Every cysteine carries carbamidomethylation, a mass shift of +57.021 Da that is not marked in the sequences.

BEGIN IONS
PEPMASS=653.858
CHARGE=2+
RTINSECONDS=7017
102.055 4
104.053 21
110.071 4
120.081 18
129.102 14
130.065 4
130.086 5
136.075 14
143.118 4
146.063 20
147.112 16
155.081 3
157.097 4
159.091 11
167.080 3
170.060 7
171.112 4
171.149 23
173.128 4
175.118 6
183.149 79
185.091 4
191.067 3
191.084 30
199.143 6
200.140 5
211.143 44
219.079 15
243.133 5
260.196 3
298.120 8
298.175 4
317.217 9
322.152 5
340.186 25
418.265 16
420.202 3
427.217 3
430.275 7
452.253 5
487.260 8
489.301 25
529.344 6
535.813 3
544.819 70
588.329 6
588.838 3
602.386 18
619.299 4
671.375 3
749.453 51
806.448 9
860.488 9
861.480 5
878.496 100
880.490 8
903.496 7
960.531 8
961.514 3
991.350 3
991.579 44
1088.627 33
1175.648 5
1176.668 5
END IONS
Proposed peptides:
1. MSPLEFLATGLK [99%]
Modifications: none
Molecular formula: C60H99N13O17S
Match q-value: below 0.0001
Protein match: Probable NAD alcohol dehydrogenase (BATR1942_01965, A0ABN3Z5W8)
Species: Bacillus atrophaeus
Explained peaks:
102.06	immonium E
104.05	immonium M
120.08	immonium F
129.10	y1-H2O
130.09	y1-NH3
143.12	int. GL-CO
147.11	y1
157.10	int. SP-CO
167.08	int. SP-H2O
171.11	int. GL
183.15	int. PL-CO
185.09	int. SP
191.08	a2
211.14	int. PL
219.08	b2
243.13	int. LE
260.20	y2
298.12	b3-H2O
298.18	int. SPL
317.22	y3
340.19	int. PLE
418.27	y4
427.22	int. SPLE
489.30	y5
535.81	y10-H2O 2+
544.82	y10 2+
588.33	y11 2+
602.39	y6
671.38	int. PLEFLA
749.45	y7
860.49	y8-H2O
878.50	y8
991.58	y9
1088.63	y10

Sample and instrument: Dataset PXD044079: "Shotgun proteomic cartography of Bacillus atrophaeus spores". Taxonomy: Bacillus atrophaeus ATCC 9372. Sample conditions: strain: ATCC 9372; material: spores; extract: SDS-PAGE single band, trypsin digest. The proteins were cleaved with trypsin. The mass spectrometer was Q Exactive HF.